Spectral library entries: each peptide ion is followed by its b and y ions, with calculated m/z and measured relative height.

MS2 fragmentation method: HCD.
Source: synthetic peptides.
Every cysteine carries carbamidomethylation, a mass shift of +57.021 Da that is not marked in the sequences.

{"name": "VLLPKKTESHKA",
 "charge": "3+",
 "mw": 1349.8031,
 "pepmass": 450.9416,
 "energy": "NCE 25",
 "moz": [213.16, 218.15, 326.24, 336.67, 355.21, 442.24, 464.76, 513.29, 567.34, 569.83, 626.37, 631.39, 672.33, 800.43, 1025.57],
 "intensity": [37, 4, 5, 2, 1, 3, 5, 82, 2, 100, 37, 2, 4, 5, 1],
 "annotation": ["b2", "y2", "b3", "y6 2+", "y3", "y4", "y8 2+", "y9 2+", "b10 2+", "y10 2+", "y11 2+", "b11 2+", "y6", "y7", "y9"]}

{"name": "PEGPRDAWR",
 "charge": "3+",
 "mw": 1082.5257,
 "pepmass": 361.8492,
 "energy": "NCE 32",
 "moz": [175.12, 227.10, 284.12, 361.20, 400.71, 429.22, 432.24, 493.74, 547.26],
 "intensity": [79, 8, 5, 29, 10, 100, 32, 68, 25],
 "annotation": ["y1", "b2", "b3", "y2", "y6 2+", "y7 2+", "y3", "y8 2+", "y4"]}

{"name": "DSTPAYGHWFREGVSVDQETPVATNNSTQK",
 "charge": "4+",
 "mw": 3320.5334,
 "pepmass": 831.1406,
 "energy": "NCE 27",
 "moz": [147.11, 376.22, 396.70, 502.22, 530.28, 577.29, 580.80, 691.34, 769.71, 792.38, 802.37, 816.40, 820.38, 831.74, 845.88, 863.42, 895.42, 896.43, 952.93, 962.49, 1002.48, 1016.96, 1040.50, 1059.54, 1081.48, 1132.01, 1160.59, 1230.07],
 "intensity": [9, 7, 6, 4, 98, 4, 9, 15, 12, 35, 16, 6, 10, 80, 12, 64, 6, 6, 27, 18, 5, 32, 4, 100, 63, 61, 12, 8],
 "annotation": ["y1", "y3", "y7 2+", "b13 3+", "y10 2+", "y5", "y11 2+", "y6", "y21 3+", "y7", "b14 2+", "y15 2+", "b22 3+", "y22 3+", "b15 2+", "y8", "b16 2+", "y24 3+", "b17 2+", "y9", "y19 2+", "b18 2+", "y28 3+", "y10", "b19 2+", "b20 2+", "y11", "b22 2+"]}

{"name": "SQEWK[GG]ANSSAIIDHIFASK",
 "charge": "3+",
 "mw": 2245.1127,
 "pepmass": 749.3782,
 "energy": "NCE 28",
 "moz": [147.11, 216.10, 234.14, 305.18, 345.14, 351.70, 452.25, 465.76, 522.30, 531.22, 565.33, 601.33, 644.85, 701.87, 702.39, 737.39, 773.36, 817.42, 844.39, 858.46, 897.94, 930.50, 951.50, 971.48, 1016.02, 1043.59, 1114.63, 1201.66, 1203.54, 1288.69, 1402.73, 1473.77],
 "intensity": [23, 100, 20, 17, 66, 14, 27, 11, 23, 21, 9, 12, 10, 30, 40, 87, 18, 60, 12, 87, 11, 84, 76, 12, 79, 40, 20, 14, 14, 10, 9, 10],
 "annotation": ["y1", "b2", "y2", "y3", "b3", "y6 2+", "y4", "y8 2+", "y9 2+", "b4", "y5", "y11 2+", "y12 2+", "y13 2+", "y6", "y14 2+", "b5", "y7", "b6", "y15 2+", "b15 2+", "y8", "y16 2+", "b16 2+", "y17 2+", "y9", "y10", "y11", "b10", "y12", "y13", "y14"]}

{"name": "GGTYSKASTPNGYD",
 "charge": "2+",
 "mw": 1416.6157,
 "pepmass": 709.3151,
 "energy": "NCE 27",
 "moz": [134.04, 216.10, 297.11, 354.13, 379.16, 466.19, 468.17, 475.73, 532.75, 561.26, 565.23, 594.29, 601.77, 642.80, 665.33, 666.27, 752.36, 824.34, 853.41, 950.46, 952.44, 1039.47, 1064.50, 1121.52, 1202.53],
 "intensity": [4, 15, 51, 8, 6, 9, 3, 3, 4, 26, 100, 9, 7, 9, 31, 25, 37, 3, 98, 4, 9, 28, 17, 47, 5],
 "annotation": ["y1", "b3", "y2", "y3", "b4", "b5", "y4", "b10 2+", "b11 2+", "b12 2+", "y5", "b6", "y11 2+", "b13 2+", "b7", "y6", "b8", "y8", "b9", "b10", "y9", "y10", "b11", "b12", "y11"]}

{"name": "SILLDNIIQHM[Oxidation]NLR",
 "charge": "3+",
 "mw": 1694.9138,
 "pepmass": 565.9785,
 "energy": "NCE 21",
 "moz": [201.12, 314.21, 427.29, 464.25, 577.81, 635.32, 691.86, 748.41],
 "intensity": [38, 14, 2, 3, 6, 28, 39, 100],
 "annotation": ["b2", "b3", "b4", "y7 2+", "y9 2+", "y10 2+", "y11 2+", "y12 2+"]}

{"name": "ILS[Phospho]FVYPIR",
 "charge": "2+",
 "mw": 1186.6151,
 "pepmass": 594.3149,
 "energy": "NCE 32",
 "moz": [175.12, 227.18, 385.26, 394.17, 548.32, 647.39, 794.46, 961.45],
 "intensity": [16, 26, 58, 9, 100, 59, 39, 35],
 "annotation": ["y1", "b2", "y3", "b3", "y4", "y5", "y6", "y7"]}

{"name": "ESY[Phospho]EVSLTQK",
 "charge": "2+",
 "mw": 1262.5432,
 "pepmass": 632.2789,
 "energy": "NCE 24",
 "moz": [147.11, 217.08, 275.17, 376.22, 460.11, 489.30, 524.24, 567.76, 576.34, 675.40, 804.45, 989.39, 1047.48],
 "intensity": [11, 3, 13, 44, 2, 20, 2, 14, 100, 31, 15, 3, 9],
 "annotation": ["y1", "b2", "y2", "y3", "b3", "y4", "y8 2+", "y9 2+", "y5", "y6", "y7", "b8", "y8"]}

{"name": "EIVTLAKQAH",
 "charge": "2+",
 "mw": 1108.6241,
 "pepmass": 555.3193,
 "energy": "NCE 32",
 "moz": [156.08, 227.11, 243.13, 334.20, 342.20, 355.17, 384.72, 434.26, 443.25, 483.27, 554.30, 667.39, 768.44, 867.50, 954.56],
 "intensity": [100, 17, 55, 6, 9, 17, 35, 24, 13, 26, 50, 34, 66, 41, 7],
 "annotation": ["y1", "y2", "b2", "y6 2+", "b3", "y3", "y7 2+", "y8 2+", "b4", "y4", "y5", "y6", "y7", "y8", "b9"]}

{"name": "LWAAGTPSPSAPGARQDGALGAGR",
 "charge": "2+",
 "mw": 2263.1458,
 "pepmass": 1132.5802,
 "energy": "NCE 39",
 "moz": [175.12, 232.14, 300.17, 303.18, 360.20, 371.21, 473.28, 544.32, 601.34, 613.32, 648.84, 692.36, 716.37, 740.88, 832.93, 844.43, 1420.73, 1663.82, 1664.85],
 "intensity": [21, 8, 33, 5, 10, 25, 4, 4, 100, 8, 4, 3, 3, 9, 13, 7, 4, 12, 13],
 "annotation": ["y1", "y2", "b2", "y3", "y4", "b3", "y5", "y6", "y7", "y13 2+", "y14 2+", "y15 2+", "y8", "y16 2+", "y18 2+", "y9", "b15", "b17", "y18"]}

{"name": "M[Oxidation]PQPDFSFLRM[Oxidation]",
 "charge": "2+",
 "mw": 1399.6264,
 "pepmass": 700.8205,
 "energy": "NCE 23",
 "moz": [166.05, 245.10, 322.15, 373.15, 435.24, 514.75, 578.78, 582.31, 585.23, 618.30, 627.30, 816.41, 819.33, 1028.49, 1156.55, 1253.60],
 "intensity": [8, 15, 7, 47, 5, 6, 19, 10, 4, 7, 11, 10, 2, 100, 6, 3],
 "annotation": ["y1", "b2", "y2", "b3", "y3", "y8 2+", "y9 2+", "y4", "b5", "b10 2+", "y10 2+", "y6", "b7", "y8", "y9", "y10"]}